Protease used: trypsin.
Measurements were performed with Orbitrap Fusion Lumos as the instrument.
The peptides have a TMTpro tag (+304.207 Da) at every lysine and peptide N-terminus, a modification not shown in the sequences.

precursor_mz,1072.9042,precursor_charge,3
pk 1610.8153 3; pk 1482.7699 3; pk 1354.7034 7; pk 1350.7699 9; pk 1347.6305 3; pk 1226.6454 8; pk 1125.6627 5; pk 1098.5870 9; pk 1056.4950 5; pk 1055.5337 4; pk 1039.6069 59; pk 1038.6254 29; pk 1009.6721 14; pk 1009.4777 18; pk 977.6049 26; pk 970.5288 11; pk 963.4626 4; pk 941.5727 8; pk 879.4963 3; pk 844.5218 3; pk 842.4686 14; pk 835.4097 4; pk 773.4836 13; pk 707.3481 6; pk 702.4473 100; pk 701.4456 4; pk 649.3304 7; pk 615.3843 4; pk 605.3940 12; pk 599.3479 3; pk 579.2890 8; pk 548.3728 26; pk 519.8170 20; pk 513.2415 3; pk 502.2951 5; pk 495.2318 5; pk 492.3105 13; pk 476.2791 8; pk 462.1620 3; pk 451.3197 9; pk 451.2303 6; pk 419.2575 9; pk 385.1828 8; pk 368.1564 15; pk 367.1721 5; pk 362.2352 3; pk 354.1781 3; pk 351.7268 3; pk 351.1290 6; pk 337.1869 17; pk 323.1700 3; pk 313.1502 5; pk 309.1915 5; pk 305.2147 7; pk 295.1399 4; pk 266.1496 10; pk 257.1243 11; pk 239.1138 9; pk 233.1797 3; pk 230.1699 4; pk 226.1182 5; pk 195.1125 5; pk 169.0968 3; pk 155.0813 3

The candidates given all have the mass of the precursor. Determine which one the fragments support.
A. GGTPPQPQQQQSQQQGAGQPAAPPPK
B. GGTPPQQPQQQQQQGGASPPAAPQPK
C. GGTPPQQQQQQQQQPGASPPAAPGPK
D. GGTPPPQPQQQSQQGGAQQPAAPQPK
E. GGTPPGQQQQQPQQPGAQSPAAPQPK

C - GGTPPQQQQQQQQQPGASPPAAPGPK. Matched ions (b and y): 5 for A, 8 for B, 21 for C, 6 for D and 6 for E.

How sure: very high
Fragment assignments: 155.0813 -> int(PG), 169.0968 -> int(PA), 195.1125 -> int(PP), 226.1182 -> int(PQ), 257.1243 -> int(QQ), 266.1496 -> int(PPA), 305.2147 -> whole tag, 313.1502 -> int(PGAS), 323.1700 -> int(PPQ), 337.1869 -> int(PPAA), 351.7268 -> y(4)^2+, 354.1781 -> int(PQQ), 362.2352 -> b(1), 385.1828 -> int(QQQ), 419.2575 -> b(2), 451.2303 -> int(PPQQ), 451.3197 -> y(1), 492.3105 -> a(3), 502.2951 -> b(3)-H2O, 513.2415 -> int(QQQQ), 519.8170 -> y(8)^2+, 548.3728 -> y(2), 579.2890 -> int(PPQQQ), 599.3479 -> b(4)-H2O, 605.3940 -> y(3), 702.4473 -> y(4), 707.3481 -> int(PPQQQQ), 773.4836 -> y(5), 842.4686 -> b(6), 844.5218 -> y(6), 941.5727 -> y(7), 970.5288 -> b(7), 1038.6254 -> y(8), 1098.5870 -> b(8), 1125.6627 -> y(9), 1226.6454 -> b(9), 1350.7699 -> y(12), 1354.7034 -> b(10), 1482.7699 -> b(11), 1610.8153 -> b(12)